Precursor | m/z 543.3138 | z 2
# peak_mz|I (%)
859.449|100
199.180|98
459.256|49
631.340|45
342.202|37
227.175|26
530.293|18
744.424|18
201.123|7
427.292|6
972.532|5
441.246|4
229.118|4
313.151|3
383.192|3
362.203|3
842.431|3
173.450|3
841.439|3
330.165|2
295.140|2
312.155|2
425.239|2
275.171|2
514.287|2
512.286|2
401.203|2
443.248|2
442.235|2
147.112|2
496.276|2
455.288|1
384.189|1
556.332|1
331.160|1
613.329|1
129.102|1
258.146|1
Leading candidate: LIDITAPSQK - 0.99
Modified residues: none; Theoretical neutral mass: 1084.6128 Da; Precursor error: +0.2 ppm; Share of listed intensity explained: 97%; Species: Enterocloster citroniae; Observed mass: 1084.613 Da
Peak labels:
859.449 → y8
199.180 → a2
459.256 → y4
631.340 → y6
342.202 → b3
227.175 → b2
530.293 → y5
744.424 → y7
201.123 → int ID-28
427.292 → a4
972.532 → y9
441.246 → y4-18
229.118 → int ID
313.151 → int PSQ
362.203 → y3
842.431 → y8-17
841.439 → y8-18
330.165 → int DIT
295.140 → int PSQ-18
312.155 → int DIT-18
275.171 → y2
512.286 → y5-18
401.203 → int DITA
443.248 → int IDIT
147.112 → y1
455.288 → b4
384.189 → int APSQ
556.332 → b5
613.329 → y6-18
129.102 → y1-18
258.146 → y2-17

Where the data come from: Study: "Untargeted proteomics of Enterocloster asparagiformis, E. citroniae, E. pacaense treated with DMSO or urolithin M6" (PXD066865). Sample details: material: cell lysate; treatment: vehicle (DMSO); time: 4 h. Cleaved with trypsin. Measured on Orbitrap Fusion.